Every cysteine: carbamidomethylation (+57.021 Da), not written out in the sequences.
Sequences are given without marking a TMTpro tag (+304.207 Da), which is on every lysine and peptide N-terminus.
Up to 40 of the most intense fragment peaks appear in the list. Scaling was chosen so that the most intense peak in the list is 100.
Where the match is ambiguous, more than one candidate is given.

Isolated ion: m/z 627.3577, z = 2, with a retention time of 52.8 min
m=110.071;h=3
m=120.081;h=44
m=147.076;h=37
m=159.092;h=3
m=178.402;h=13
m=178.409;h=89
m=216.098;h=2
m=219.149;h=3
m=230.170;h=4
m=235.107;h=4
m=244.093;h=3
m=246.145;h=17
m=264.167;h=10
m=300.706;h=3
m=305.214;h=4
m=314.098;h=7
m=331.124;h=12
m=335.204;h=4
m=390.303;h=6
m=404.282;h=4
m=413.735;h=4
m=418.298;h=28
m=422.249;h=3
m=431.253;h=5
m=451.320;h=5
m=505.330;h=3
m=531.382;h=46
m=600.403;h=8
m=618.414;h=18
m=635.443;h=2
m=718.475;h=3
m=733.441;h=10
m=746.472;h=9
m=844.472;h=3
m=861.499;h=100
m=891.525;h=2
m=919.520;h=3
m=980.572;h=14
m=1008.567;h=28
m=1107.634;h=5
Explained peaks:
m/z 147.076: y1 +Q
m/z 246.145: y2 +V
m/z 418.298: b1 +L
m/z 531.382: b2 +L
m/z 618.414: b3 +S
m/z 746.472: b4 +Q
m/z 861.499: b5 +D
m/z 1008.567: b6 +F
m/z 1107.634: b7 +V
m/z 600.403: b3-H2O
m/z 844.472: b5-NH3
m/z 390.303: a1
m/z 718.475: a4
m/z 980.572: a6
m/z 216.098: SQ internal
m/z 244.093: QD internal
m/z 331.124: SQD internal
m/z 120.081: immonium F
m/z 305.214: intact tag
Peptide: LLSQDFVQ
Posterior probability: 0.99
Modifications: only the fixed ones; Calculated mass: 1252.6988 Da; Precursor error: +1.6 ppm; Matched intensity: 68%; Organism: Homo sapiens; Observed mass: 1252.701 Da; Specificity: one end was not made by the enzyme; Residues the ladder does not order: none

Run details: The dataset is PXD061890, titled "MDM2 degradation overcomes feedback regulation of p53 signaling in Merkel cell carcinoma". This one is from Homo sapiens. The enzyme used for digestion was trypsin. Acquisition: HCD on Orbitrap Fusion Lumos.